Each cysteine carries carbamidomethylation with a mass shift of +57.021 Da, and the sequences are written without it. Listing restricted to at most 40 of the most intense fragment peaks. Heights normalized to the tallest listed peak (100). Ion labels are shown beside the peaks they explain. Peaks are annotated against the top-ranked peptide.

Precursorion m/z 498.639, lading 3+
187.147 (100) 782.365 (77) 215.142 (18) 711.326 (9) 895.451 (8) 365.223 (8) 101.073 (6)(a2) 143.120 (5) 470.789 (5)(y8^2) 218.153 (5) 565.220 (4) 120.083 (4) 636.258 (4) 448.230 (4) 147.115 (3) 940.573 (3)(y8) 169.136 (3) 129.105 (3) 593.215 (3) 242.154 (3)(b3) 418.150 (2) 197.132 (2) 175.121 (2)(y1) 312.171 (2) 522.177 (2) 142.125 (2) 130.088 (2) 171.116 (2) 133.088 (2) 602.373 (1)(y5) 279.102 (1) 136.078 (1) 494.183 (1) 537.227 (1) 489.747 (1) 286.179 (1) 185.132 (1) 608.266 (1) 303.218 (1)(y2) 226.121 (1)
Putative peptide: AGIGIAAPQIAVEKR [0.90]
Modified residues: none
Calculated mass: 1492.8726 Da
Intensity explained: 7%
Neutral mass: 1492.895 Da
Stretches of unproven order: A1-I3, G4-A7, P8-I10, A11-E13

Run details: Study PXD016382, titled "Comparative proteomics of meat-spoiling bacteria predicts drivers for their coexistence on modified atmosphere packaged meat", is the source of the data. The sample: material: bacterial cells; medium: meat simulation medium; time: exponential growth phase. Proteolysis was carried out with trypsin. Acquisition details: instrument Q Exactive HF-X, fragmentation HCD.